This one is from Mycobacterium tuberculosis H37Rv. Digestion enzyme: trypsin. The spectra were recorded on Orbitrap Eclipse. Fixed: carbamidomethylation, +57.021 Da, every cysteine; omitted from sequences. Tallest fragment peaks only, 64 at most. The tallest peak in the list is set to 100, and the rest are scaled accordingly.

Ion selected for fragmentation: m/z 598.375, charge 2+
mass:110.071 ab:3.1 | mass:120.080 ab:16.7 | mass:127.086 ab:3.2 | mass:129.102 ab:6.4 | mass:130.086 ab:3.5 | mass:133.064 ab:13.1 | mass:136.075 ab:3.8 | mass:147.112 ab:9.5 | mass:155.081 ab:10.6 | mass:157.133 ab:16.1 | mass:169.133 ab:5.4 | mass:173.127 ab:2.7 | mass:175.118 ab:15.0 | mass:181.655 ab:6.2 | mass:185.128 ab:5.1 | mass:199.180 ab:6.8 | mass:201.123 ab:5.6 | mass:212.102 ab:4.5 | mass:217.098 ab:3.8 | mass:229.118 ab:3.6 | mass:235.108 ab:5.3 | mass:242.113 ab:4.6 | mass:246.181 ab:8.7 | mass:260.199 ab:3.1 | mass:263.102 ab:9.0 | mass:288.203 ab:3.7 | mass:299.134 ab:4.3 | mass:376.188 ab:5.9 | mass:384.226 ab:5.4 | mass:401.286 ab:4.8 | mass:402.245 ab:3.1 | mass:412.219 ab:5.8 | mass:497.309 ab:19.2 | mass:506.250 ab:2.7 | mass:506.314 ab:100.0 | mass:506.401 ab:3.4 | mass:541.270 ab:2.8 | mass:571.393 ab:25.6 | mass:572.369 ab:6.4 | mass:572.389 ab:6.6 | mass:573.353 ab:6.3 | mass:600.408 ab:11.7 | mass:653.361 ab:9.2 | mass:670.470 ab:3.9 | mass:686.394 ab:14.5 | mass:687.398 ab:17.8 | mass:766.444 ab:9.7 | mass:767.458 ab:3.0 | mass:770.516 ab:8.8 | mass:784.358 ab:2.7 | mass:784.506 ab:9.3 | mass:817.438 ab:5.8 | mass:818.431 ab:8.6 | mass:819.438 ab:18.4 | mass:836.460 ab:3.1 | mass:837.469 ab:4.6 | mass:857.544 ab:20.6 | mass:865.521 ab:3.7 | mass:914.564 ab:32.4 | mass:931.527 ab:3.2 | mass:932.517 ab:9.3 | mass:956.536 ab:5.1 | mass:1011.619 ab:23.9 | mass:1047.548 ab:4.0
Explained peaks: y1 = 147.112, y2 = 246.181, y6 = 600.408, y8 = 770.516, y9 = 857.544, y10 = 914.564, y11 = 1011.619, y11++ = 506.314, b2 = 185.128, b8 = 653.361, b9 = 766.444, y1-H2O = 129.102, y1-NH3 = 130.086, y11-H2O++ = 497.309, a2 = 157.133, internal PG-CO = 127.086, internal PG = 155.081, internal PGS = 242.113, internal PGSG = 299.134, internal PGSGL = 412.219
Assignment: ALPGSGLGLAIVK (firm, 99%)
PTMs: none
Monoisotopic mass: 1194.7336 Da
Matched intensity: 51%
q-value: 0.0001
Source protein: Signal transduction histidine-protein kinase/phosphatase MprB (mprB, P9WGL1)
Observed mass: 1194.735 Da
Stretches of unproven order: A1-L2, G6-L7, A10-I11
Probable co-eluting peptide: FDLMNGIQVR [z=2] - y1 = 175.118, b2 = 263.102, b3 = 376.188, y3 = 402.245, y6 = 686.394, y7 = 817.438